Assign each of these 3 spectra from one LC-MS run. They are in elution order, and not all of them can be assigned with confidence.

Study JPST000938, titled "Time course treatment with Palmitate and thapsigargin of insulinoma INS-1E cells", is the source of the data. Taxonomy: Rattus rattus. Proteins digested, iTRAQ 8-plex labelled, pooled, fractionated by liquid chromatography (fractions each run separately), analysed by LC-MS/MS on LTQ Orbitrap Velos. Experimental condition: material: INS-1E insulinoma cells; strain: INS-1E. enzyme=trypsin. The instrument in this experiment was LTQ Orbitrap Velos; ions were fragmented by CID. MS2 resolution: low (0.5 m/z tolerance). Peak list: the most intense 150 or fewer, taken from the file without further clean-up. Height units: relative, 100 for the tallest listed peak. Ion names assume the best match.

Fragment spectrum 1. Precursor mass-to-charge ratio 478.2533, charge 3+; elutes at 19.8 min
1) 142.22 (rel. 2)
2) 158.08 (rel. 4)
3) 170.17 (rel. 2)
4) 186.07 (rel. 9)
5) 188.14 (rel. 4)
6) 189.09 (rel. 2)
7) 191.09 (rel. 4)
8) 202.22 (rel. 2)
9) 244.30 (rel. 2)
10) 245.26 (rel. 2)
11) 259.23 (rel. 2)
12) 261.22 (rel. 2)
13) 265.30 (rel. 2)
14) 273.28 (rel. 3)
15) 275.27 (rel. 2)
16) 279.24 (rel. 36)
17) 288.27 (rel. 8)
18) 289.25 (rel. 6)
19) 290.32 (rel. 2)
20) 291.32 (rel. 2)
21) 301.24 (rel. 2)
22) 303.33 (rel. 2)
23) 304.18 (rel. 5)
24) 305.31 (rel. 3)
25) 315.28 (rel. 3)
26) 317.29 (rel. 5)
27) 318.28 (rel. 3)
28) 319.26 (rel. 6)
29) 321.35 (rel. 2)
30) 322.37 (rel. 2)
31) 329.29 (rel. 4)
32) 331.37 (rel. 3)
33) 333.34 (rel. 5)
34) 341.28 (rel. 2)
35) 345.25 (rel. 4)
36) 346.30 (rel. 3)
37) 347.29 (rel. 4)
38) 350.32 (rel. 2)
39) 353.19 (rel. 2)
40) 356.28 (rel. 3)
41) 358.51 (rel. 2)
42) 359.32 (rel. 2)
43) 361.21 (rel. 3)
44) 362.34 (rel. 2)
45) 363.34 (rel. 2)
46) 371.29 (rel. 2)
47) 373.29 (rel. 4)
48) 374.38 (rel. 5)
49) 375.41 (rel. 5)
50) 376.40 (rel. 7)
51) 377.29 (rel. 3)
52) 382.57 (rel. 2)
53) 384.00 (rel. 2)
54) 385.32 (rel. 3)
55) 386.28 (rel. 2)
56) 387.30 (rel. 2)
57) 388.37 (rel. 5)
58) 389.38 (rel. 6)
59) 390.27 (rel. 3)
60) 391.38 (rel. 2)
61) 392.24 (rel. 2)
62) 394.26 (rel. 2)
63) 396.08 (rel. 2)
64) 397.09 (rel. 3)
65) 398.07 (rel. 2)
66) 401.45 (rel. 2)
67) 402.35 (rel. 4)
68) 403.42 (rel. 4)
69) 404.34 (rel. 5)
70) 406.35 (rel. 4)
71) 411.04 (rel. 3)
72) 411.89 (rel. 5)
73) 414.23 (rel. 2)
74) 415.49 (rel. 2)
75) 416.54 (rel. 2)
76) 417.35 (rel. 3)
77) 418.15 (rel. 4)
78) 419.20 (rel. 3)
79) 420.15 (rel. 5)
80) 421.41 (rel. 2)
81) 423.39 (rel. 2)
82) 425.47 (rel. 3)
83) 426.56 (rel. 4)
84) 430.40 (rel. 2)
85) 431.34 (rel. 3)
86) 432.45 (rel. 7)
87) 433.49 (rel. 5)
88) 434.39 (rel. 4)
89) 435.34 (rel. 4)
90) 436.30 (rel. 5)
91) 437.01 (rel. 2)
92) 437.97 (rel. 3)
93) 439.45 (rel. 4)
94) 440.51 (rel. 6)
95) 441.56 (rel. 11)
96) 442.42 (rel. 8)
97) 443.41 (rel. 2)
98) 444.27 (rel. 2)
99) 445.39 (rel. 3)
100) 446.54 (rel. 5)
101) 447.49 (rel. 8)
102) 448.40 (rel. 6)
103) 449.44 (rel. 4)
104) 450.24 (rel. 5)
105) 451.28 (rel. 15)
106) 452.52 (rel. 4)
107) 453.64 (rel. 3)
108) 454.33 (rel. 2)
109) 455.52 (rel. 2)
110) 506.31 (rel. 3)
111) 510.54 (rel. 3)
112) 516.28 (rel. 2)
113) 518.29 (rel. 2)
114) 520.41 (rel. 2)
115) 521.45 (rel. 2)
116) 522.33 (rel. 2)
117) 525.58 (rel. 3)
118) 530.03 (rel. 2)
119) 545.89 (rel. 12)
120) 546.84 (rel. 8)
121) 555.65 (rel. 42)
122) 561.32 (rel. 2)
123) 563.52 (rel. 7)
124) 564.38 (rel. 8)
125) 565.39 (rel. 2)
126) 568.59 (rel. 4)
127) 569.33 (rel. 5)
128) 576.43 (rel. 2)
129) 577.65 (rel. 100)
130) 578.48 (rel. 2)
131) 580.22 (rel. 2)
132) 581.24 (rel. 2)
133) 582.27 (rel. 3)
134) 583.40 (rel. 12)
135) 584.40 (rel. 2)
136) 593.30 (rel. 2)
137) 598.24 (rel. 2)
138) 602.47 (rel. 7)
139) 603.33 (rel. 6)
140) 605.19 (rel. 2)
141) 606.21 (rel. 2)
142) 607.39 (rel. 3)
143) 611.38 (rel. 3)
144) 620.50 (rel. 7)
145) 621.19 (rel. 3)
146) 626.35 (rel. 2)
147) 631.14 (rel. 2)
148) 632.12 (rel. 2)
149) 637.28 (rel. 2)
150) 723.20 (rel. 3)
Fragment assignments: -
Leading candidate: unidentified

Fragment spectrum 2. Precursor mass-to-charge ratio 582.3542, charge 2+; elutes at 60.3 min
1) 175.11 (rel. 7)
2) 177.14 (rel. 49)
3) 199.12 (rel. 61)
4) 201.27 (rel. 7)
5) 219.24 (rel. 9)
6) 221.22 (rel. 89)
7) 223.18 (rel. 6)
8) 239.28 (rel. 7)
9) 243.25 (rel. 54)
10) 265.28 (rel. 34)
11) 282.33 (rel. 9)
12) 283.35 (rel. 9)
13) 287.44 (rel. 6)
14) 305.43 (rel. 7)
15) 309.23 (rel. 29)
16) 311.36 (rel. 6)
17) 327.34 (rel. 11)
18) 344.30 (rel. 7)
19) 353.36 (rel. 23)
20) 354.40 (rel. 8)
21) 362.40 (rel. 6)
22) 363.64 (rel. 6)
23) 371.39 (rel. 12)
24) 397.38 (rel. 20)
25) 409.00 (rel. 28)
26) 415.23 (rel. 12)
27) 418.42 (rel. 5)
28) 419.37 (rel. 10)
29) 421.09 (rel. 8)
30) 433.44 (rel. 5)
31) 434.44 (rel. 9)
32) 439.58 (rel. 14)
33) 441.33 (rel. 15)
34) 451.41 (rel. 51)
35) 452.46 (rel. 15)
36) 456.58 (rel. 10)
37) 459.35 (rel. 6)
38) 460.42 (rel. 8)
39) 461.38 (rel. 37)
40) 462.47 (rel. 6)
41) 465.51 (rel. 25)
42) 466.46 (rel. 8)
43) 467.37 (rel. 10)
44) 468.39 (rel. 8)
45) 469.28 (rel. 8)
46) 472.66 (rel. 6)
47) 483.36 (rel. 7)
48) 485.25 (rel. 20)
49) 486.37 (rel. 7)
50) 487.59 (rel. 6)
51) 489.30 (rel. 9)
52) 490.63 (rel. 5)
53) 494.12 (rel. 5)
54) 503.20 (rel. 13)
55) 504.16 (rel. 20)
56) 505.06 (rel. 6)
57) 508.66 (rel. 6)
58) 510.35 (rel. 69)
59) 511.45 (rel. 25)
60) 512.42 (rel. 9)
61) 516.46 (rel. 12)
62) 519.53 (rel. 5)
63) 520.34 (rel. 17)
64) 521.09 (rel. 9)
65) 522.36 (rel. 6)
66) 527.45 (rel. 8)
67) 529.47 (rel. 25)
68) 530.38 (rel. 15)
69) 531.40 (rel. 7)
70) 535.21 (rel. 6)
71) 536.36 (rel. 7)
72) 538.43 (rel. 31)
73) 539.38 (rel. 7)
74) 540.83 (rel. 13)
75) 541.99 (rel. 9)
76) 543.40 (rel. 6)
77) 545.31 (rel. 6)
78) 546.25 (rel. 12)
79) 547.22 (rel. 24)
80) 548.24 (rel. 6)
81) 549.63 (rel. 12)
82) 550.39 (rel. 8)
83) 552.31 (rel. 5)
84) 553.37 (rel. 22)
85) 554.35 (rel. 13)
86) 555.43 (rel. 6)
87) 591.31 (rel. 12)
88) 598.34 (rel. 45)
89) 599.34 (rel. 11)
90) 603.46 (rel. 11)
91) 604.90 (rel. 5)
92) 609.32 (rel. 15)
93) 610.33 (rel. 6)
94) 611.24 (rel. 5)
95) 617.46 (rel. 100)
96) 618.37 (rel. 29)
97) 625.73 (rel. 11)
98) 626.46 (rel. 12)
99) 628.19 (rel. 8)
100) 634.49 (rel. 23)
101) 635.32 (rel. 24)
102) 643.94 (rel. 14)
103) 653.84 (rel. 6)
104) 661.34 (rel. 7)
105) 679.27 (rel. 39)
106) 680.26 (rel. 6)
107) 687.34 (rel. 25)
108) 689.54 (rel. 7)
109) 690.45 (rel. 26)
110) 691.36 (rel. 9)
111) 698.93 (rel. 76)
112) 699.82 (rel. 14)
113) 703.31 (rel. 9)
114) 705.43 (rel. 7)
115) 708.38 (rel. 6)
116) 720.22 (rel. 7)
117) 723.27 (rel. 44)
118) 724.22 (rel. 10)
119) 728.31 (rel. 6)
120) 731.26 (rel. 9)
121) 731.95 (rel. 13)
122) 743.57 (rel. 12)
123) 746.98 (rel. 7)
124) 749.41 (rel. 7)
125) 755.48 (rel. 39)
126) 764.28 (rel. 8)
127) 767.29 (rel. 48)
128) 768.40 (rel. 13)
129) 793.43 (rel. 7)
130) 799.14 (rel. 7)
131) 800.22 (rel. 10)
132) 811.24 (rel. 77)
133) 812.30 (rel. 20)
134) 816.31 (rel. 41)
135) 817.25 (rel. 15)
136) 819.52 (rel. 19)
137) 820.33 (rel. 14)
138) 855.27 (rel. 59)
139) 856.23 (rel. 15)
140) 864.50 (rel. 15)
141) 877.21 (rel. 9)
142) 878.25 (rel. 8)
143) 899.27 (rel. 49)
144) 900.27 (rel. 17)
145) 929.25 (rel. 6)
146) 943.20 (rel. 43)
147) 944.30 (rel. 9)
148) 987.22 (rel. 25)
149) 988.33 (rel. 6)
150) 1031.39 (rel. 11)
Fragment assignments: -
Leading candidate: unassigned

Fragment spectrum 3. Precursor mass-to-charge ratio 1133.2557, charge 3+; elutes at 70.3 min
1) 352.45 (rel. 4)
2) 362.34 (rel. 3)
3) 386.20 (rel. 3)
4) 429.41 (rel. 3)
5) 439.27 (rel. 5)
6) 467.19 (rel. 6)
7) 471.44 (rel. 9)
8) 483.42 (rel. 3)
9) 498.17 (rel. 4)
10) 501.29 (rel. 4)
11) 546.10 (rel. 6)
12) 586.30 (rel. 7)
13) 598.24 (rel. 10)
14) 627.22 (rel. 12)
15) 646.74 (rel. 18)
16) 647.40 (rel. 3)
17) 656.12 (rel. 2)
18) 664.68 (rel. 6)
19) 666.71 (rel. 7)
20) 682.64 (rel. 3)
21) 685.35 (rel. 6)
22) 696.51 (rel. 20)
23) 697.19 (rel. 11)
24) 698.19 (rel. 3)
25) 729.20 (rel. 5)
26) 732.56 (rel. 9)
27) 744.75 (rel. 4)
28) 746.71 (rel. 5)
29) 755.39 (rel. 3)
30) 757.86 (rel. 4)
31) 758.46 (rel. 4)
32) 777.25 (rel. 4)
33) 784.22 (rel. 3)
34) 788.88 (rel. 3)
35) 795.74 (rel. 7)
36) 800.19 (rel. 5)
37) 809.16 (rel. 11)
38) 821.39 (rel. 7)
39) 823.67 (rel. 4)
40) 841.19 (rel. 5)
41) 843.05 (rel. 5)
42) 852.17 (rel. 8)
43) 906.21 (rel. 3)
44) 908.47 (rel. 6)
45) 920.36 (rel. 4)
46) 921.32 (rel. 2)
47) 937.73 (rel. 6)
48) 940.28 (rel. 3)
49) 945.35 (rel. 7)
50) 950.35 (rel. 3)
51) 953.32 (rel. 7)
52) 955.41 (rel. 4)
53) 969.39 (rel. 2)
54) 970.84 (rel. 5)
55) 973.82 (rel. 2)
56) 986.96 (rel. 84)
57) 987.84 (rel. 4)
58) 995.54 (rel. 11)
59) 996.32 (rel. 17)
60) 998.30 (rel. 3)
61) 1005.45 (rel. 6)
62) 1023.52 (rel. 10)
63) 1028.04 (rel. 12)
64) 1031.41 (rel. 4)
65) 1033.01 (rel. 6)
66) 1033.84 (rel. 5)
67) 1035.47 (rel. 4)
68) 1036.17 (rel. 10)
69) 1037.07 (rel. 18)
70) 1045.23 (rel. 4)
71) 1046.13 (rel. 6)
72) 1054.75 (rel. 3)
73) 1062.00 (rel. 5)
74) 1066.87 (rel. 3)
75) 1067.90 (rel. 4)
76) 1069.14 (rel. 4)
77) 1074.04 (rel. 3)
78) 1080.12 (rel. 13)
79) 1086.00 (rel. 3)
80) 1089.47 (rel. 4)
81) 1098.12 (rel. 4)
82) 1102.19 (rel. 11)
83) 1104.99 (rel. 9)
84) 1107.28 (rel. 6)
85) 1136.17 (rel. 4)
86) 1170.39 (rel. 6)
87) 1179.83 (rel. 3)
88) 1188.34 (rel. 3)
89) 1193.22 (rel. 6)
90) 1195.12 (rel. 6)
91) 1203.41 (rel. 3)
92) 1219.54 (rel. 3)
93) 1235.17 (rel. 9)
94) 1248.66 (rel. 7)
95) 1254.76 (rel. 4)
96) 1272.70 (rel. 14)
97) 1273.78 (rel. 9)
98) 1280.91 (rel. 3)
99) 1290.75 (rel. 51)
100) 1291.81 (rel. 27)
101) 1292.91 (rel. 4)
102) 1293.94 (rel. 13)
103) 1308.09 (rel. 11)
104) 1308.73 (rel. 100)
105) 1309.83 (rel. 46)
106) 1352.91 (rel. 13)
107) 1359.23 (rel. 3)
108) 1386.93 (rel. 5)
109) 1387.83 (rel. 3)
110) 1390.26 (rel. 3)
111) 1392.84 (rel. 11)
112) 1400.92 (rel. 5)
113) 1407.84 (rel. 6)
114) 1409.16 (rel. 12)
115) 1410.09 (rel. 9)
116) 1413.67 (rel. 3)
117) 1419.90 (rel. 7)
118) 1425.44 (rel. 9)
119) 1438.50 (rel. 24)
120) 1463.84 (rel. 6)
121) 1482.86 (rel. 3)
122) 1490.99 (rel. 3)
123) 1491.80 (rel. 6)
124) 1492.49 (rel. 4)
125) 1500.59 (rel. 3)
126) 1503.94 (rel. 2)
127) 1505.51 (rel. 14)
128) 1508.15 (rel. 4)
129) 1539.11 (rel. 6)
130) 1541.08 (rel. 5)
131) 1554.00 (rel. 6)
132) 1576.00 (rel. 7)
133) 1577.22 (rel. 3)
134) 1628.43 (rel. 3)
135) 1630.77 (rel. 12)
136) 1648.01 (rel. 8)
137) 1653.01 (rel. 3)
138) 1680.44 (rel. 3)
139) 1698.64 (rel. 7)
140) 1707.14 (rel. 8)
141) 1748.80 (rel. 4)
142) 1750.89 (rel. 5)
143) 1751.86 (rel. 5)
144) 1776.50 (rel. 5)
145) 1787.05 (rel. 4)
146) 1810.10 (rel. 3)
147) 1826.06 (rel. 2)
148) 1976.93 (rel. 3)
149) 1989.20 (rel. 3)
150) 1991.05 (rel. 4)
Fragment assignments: {"1308.73": "y11", "696.51": "b9++", "1576.00": "b11 +AL", "1991.05": "b15", "996.32": "b15++", "1505.51": "b24++", "627.22": "y5-H2O", "1290.75": "y11-H2O", "986.96": "b15-H2O++", "1037.07": "b16-H2O++ or b16-NH3++", "1291.81": "y11-H2O 13C", "1309.83": "y11 13C"}
Leading candidate: [iTRAQ8plex]-LQQYENLVVALAENTVPNSSDYQQLTR (confidence 90%)
Modified residues: an iTRAQ 8-plex tag on the N-terminus
Backbone bonds with an ion: 5 of 26